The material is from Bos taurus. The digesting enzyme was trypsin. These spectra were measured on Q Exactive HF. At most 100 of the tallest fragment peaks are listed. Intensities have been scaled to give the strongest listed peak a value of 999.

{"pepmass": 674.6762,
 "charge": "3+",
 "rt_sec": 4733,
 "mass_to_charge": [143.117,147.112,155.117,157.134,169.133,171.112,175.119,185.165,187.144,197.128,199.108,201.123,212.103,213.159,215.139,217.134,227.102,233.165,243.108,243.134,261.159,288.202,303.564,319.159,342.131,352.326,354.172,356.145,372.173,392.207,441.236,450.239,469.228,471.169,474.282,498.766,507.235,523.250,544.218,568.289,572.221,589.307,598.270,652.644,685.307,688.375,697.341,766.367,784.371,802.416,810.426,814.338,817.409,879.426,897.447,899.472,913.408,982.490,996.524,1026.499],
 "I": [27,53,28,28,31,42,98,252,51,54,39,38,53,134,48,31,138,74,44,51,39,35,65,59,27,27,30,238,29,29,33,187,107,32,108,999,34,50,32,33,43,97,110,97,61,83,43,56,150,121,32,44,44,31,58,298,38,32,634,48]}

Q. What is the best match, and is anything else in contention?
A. VITDPEELEPPNVDWLR
Probability correct: 99%

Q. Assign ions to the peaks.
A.
175.12,y1
288.20,y2
474.28,y3
589.31,y4
688.38,y5
802.42,y6
899.47,y7
450.24,y7^2
996.52,y8
498.77,y8^2
213.16,b2
784.37,b7
897.45,b8
1026.50,b9
441.24,y7-H2O^2
766.37,b7-H2O
185.17,a2
187.14,internal IT-CO
197.13,internal IT-H2O
199.11,internal PE-CO
212.10,internal PN
215.14,internal IT
227.10,internal PE
243.13,internal EL
342.13,internal DPE
356.15,internal PEE
372.17,internal EEL
469.23,internal PEEL
471.17,internal DPEE
523.25,internal PPNVD
598.27,internal PEELE